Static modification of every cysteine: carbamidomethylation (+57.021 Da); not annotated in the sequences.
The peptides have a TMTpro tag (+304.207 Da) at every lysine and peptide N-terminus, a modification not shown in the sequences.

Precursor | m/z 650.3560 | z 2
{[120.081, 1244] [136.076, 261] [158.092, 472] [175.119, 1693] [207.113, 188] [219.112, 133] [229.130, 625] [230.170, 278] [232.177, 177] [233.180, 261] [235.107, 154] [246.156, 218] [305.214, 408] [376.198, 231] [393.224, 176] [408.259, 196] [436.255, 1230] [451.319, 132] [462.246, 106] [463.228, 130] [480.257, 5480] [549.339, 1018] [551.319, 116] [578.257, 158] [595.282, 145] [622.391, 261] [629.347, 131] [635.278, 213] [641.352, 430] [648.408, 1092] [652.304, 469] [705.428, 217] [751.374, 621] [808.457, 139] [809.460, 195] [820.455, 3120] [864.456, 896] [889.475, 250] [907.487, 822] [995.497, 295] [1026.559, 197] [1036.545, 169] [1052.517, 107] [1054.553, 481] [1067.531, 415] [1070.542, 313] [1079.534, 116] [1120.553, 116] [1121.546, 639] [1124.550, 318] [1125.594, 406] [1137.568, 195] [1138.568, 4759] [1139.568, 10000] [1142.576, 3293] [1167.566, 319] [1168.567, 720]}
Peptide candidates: {"MLVGDSFAR": "99%"}
Theoretical neutral mass: 1298.6977 Da | Error: -0.2 ppm | Intensity explained: 49% | Backbone bonds with an ion: 8 of 8 | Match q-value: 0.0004 | Protein match: Ubiquitin-protein ligase E3C (Ube3c, Q80U95) | Position in protein: 808-816 | Organism: Mus musculus | Measured neutral mass: 1298.697 Da | Order not shown by the fragments: none
Peaks accounted for:
immonium F 120.08
y1-NH3 158.09
y1 175.12
internal SF-CO 207.11
internal FA 219.11
y2-NH3 229.13
internal SF 235.11
y2 246.16
whole tag 305.21
y3 393.22
a1 408.26
b1 436.26
y4-H2O 462.25
y4-NH3 463.23
y4 480.26
b2 549.34
y5-NH3 578.26
y5 595.28
y6-NH3 635.28
precursor-H2O^2+ 641.35
b3 648.41
y6 652.30
b4 705.43
y7 751.37
b5 820.46
y8 864.46
b6-H2O 889.48
b6 907.49
a7 1026.56
b7-H2O 1036.55
b7 1054.55
b8 1125.59

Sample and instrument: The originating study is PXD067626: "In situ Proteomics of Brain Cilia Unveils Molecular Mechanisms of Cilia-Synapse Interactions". Sample source (organism): Mus musculus. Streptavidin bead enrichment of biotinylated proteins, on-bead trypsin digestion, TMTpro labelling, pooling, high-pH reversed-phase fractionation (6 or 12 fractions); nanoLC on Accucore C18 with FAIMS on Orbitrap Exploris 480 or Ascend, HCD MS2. Experimental condition: extract: streptavidin-enriched biotinylated proteins; fraction: fraction 8. Digestion: trypsin. Fragmented by HCD.